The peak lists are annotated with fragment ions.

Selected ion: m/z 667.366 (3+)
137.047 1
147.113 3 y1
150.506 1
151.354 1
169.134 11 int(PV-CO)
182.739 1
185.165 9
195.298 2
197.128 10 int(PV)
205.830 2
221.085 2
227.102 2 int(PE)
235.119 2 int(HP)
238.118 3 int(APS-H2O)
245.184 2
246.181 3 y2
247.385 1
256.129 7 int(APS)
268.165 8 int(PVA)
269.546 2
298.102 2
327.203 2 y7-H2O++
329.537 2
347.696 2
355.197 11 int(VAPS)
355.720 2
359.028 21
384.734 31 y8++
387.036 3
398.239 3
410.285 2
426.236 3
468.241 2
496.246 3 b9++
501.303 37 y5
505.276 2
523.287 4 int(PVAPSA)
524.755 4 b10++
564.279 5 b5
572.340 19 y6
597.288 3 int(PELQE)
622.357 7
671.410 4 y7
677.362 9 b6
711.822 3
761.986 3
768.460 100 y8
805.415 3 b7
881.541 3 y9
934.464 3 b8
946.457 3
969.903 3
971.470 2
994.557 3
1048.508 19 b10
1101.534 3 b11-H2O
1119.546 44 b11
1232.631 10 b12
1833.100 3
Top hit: ISHPELQEGGALPVAPSAVK, confident
Mods: none | Cleavages seen: 13 of 19 | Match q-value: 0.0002 | Protein: Alkene reductase (THSYN_16485, A0A2K8U9W8) | Location: 110-129 | Species: Candidatus Thiodictyon | Residues the ladder does not order: I1-E5, P16-A18

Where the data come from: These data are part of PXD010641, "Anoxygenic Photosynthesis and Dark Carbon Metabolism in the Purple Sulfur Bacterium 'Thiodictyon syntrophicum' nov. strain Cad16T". The origin of the sample is Candidatus Thiodictyon syntrophicum str. Cad16. Sample details: strain: Cad16T; genome: GCA_002813775.1; material: cells from in situ dialysis bag culture; medium: autotrophic Pfennig's medium II; setting: Lake Cadagno chemocline, in situ. Protease for the digest: trypsin. Mass spectrometer Q Exactive, fragmentation HCD.